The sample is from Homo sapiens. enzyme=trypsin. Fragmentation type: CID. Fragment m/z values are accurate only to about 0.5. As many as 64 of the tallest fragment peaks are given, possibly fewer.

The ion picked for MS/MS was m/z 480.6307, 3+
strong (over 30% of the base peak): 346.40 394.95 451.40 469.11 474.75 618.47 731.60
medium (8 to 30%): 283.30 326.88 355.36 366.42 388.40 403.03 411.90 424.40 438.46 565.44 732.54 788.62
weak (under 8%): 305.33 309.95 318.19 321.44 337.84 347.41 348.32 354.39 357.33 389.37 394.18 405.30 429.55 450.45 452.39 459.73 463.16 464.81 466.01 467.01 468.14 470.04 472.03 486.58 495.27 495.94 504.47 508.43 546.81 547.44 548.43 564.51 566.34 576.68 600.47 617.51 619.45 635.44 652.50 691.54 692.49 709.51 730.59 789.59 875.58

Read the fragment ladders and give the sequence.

The precursor ion (m/z 480.6307, charge 3+) has a neutral mass of 1438.870 Da.

y ions, from the C-terminus, starting at water plus a proton (19.018):
y1 451.40: +432.38 = K(+304.21)
y2 565.44: +114.04 = N
y3 652.50: +87.06 = S
y4 709.51: +57.01 = G
Remainder from the last y ion to MH+: 730.37 = residues left unassigned

Take a proton (1.007) as the start and read the b series from the N-terminus:
b ion 618.47: +617.46 = residues left unassigned
b ion 731.60: +113.13 = L/I
b ion 788.62: +57.02 = G
b ion 875.58: +86.96 = S
Subtract the last b ion from the whole peptide (MH+, less water): 546.29 = a gap consistent with K(+304.21) + N

Together the steps give (617.46 Da)LGSNK(tmtpro), with each open stretch written as its mass. Mass does not tell L from I, so L stands for either.

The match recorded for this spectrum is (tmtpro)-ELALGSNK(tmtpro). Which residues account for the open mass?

617.46 = (tmtpro)-ELA (calculated 617.371)
Its calculated mass is 1438.864 Da, and the precursor gives 1438.870.

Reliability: almost certain, 99%
Interpreted peaks:
283.30,y2^2
326.88,y3^2
346.40,y4-H2O^2
355.36,y4^2
366.42,b4^2
394.95,b5^2
403.03,y5-H2O^2
411.90,y5^2
438.46,b6^2 or y6-H2O^2
451.40,y1
452.39,y1 13C
474.75,prec-H2O^3
548.43,y2-NH3
565.44,y2
566.34,y2 13C
600.47,b3-H2O
618.47,b3
619.45,b3 13C
635.44,y3-NH3
652.50,y3
709.51,y4
731.60,b4
732.54,b4 13C
788.62,b5
789.59,b5 13C
875.58,b6